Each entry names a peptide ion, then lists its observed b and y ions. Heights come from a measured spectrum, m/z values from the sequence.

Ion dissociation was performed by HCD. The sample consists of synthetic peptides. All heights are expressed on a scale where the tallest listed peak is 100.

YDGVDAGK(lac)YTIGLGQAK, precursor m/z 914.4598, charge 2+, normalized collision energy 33
  147.1128 = 16 (y1)
  218.1499 = 20 (y2)
  279.0975 = 45 (b2)
  336.1190 = 79 (b3)
  346.2085 = 9 (y3)
  403.2299 = 58 (y4)
  435.1874 = 6 (b4)
  516.3140 = 19 (y5)
  550.2144 = 9 (b5)
  573.3355 = 100 (y6)
  621.2515 = 2 (b6)
  686.4196 = 30 (y7)
  787.4672 = 47 (y8)
  878.3890 = 6 (b8)
  950.5306 = 64 (y9)
  1142.5000 = 2 (b10)
  1150.6466 = 16 (y10)
  1207.6681 = 54 (y11)
  1278.7052 = 27 (y12)
  1393.7322 = 43 (y13)
  1425.6897 = 2 (b13)
  1492.8005 = 3 (y14)
  1549.8220 = 4 (y15)

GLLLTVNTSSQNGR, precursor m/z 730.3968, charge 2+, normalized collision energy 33
  171.1128 = 38 (b2)
  175.1190 = 61 (y1)
  232.1404 = 85 (y2)
  284.1969 = 40 (b3)
  648.3060 = 20 (y6)
  749.3536 = 28 (y7)
  863.3966 = 72 (y8)
  962.4650 = 43 (y9)
  1063.5127 = 100 (y10)

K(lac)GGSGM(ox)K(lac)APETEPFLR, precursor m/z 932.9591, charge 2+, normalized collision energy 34
  175.1190 = 24 (y1)
  258.1448 = 1 (b2)
  288.2030 = 9 (y2)
  315.1663 = 1 (b3)
  891.4570 = 2 (y7)
  1406.6985 = 34 (y11)
  1463.7198 = 100 (y12)

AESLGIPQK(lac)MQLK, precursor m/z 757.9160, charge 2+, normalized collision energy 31
  147.1128 = 5 (y1)
  201.0870 = 17 (b2)
  260.1969 = 2 (y2)
  288.1190 = 18 (b3)
  388.2554 = 4 (y3)
  401.2031 = 4 (b4)
  458.2245 = 13 (b5)
  472.7653 = 12 (y7++)
  519.2960 = 11 (y4)
  564.2919 = 1 (b10++)
  571.3086 = 3 (b6)
  719.4120 = 9 (y5)
  847.4706 = 3 (y6)
  944.5234 = 100 (y7)
  1057.6074 = 4 (y8)
  1114.6289 = 15 (y9)
  1127.5765 = 1 (b10)
  1227.7130 = 1 (y10)
  1314.7450 = 2 (y11)

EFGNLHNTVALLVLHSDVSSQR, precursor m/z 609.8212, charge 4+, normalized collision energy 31
  175.1190 = 37 (y1)
  277.1183 = 7 (b2)
  303.1775 = 7 (y2)
  334.1397 = 6 (b3)
  390.2096 = 19 (y3)
  406.6879 = 1 (b7++)
  457.2118 = 2 (b8++)
  458.2176 = 92 (y8++)
  477.2416 = 27 (y4)
  514.7596 = 42 (y9++)
  542.2645 = 1 (b10++)
  542.3054 = 4 (y15+++)
  564.2938 = 37 (y10++)
  576.3100 = 36 (y5)
  580.3197 = 8 (y16+++)
  598.8066 = 2 (b11++)
  620.8359 = 78 (y11++)
  620.9916 = 1 (b17+++)
  626.0060 = 9 (y17+++)
  663.7007 = 8 (y18+++)
  677.3779 = 48 (y12++)
  683.0251 = 1 (b19+++)
  691.3369 = 35 (y6)
  704.8828 = 7 (b13++)
  712.8964 = 100 (y13++)
  720.7222 = 26 (y20+++)
  761.4248 = 1 (b14++)
  762.4307 = 6 (y14++)
  769.7450 = 2 (y21+++)
  778.3690 = 94 (y7)
  812.9545 = 6 (y15++)
  869.9760 = 4 (y16++)
  873.4703 = 3 (b16++)
  913.4163 = 7 (b8)
  915.4279 = 96 (y8)
  938.5054 = 8 (y17++)
  1012.4847 = 3 (b9)
  1028.5120 = 51 (y9)
  1083.5217 = 1 (b10)
  1127.5803 = 6 (y10)
  1196.6058 = 1 (b11)
  1240.6644 = 8 (y11)
  1353.7485 = 1 (y12)
  1424.7856 = 2 (y13)
  1521.8424 = 1 (b14)
  1624.9017 = 1 (y15)

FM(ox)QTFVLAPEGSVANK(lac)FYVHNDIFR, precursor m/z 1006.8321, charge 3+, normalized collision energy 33
  175.1190 = 70 (y1)
  401.2037 = 24 (y6++)
  435.2714 = 55 (y3)
  550.2984 = 22 (y4)
  664.3413 = 47 (y5)
  801.4002 = 100 (y6)
  883.4382 = 22 (b7)
  900.4686 = 67 (y7)
  919.9628 = 41 (y15++)
  954.4753 = 15 (b8)
  1033.0105 = 21 (y17++)
  1063.5320 = 64 (y8)
  1109.5481 = 43 (b19++)
  1210.6003 = 54 (y9)
  1410.7164 = 34 (y10)
  1524.7594 = 36 (y11)

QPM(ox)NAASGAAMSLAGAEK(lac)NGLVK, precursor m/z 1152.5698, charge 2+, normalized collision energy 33
  147.1128 = 57 (y1)
  226.1186 = 20 (b2)
  246.1812 = 38 (y2)
  416.2867 = 60 (y4)
  530.3297 = 36 (y5)
  558.2341 = 17 (b5)
  730.4457 = 65 (y6)
  859.4883 = 30 (y7)
  930.5255 = 26 (y8)
  987.5469 = 100 (y9)
  1058.5841 = 88 (y10)
  1171.6681 = 32 (y11)
  1258.7002 = 67 (y12)
  1389.7406 = 48 (y13)
  1460.7777 = 56 (y14)
  1531.8148 = 25 (y15)
  1588.8363 = 61 (y16)
  1675.8683 = 55 (y17)